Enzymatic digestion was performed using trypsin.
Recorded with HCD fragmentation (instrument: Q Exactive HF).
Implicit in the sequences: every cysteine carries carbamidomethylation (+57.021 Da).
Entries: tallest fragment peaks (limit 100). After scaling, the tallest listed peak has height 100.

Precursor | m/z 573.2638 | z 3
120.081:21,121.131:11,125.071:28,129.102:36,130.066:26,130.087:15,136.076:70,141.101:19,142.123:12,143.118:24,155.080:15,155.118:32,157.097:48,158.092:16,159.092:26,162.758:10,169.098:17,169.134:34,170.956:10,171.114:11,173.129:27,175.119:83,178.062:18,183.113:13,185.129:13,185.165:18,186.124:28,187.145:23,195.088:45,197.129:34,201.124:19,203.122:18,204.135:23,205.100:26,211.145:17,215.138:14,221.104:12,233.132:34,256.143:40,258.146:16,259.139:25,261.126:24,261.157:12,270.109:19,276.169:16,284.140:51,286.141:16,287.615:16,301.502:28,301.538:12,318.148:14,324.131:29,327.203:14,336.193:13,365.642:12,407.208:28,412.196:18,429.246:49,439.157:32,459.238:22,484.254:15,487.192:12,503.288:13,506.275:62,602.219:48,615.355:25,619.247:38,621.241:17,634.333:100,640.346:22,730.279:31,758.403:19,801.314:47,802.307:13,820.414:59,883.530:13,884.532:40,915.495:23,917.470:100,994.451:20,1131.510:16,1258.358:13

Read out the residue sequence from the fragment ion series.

A precursor at m/z 573.2638 with charge 3+ means a neutral mass of 1716.770 Da.

y-ion series, C-terminus onward, starting at 19.018 (water plus a proton):
y1 175.119: +156.101 = R
y2 276.169: +101.050 = T
y3 407.208: +131.039 = M
y4 506.275: +99.067 = V
y5 634.333: +128.058 = Q
y6 820.414: +186.081 = W
y7 917.470: +97.056 = P
From the final y ion to the full peptide (MH+): 800.31 = a gap (residues unknown)

b ions: N-terminus first, starting mass one proton (1.007):
b2 195.088: +194.081 = a gap consistent with G + H
b3 324.131: +129.043 = E
b4 439.157: +115.026 = D
b5 602.219: +163.062 = Y
b6 730.279: +128.060 = Q
b7 801.314: +71.035 = A

Sequence with mass gaps: (194.081 Da)EDYQAPWQVMTR.

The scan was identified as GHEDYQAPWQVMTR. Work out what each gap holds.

GH accounts for the 194.081 gap (calc. 194.080).
Whole peptide: calculated 1716.768 Da, measured 1716.770.

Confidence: 0.99
Marked peaks:
m/z 136.08: Y immonium
m/z 158.09: y1-17
m/z 159.09: W immonium
m/z 175.12: y1
m/z 195.09: b2
m/z 259.14: y2-17
m/z 276.17: y2
m/z 324.13: b3
m/z 365.64: b6(2+)
m/z 407.21: y3
m/z 412.20: int(PWQ)
m/z 439.16: b4
m/z 459.24: y7(2+)
m/z 506.28: y4
m/z 602.22: b5
m/z 634.33: y5
m/z 730.28: b6
m/z 801.31: b7
m/z 820.41: y6
m/z 917.47: y7